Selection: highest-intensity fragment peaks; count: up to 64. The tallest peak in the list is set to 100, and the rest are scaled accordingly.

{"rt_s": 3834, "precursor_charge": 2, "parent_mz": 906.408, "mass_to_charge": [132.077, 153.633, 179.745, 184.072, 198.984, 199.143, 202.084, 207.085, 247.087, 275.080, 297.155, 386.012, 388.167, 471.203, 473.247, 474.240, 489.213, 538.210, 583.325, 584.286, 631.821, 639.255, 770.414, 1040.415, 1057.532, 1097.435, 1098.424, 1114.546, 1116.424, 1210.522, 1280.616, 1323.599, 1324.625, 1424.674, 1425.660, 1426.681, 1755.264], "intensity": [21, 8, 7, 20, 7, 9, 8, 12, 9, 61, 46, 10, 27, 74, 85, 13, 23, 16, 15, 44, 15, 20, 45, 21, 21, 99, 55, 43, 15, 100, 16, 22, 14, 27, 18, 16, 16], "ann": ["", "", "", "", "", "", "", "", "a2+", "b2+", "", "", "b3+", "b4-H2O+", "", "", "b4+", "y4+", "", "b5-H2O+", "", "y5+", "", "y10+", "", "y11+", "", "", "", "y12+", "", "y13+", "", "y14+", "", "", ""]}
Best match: (cam)-GC(cam)ITIIGGGDTATC(cam)C(cam)AK (confidence 0.85) or something unlisted (confidence 0.15)
Calculated monoisotopic mass: 1810.8012 Da; Explained intensity: 50%; Backbone bonds with an ion: 8 of 16; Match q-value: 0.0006; Source protein: Phosphoglycerate kinase 1 (Pgk1, P09411); Location: 366-382; Organism: Mus musculus; Observed mass: 1810.801 Da; Stretches of unproven order: G1-C2, G8-A12, C14-K17

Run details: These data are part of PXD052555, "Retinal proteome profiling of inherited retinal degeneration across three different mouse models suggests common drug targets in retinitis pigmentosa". Sample from Mus musculus. Conditions of this sample: material: retina; genotype: wild type; health: healthy; time: postnatal day 38; setting: dark rearing to postnatal day 28, then cyclic light rearing for 9 days; sex: male. Enzymatic digestion was performed using trypsin. Recorded with HCD fragmentation (instrument: Q Exactive).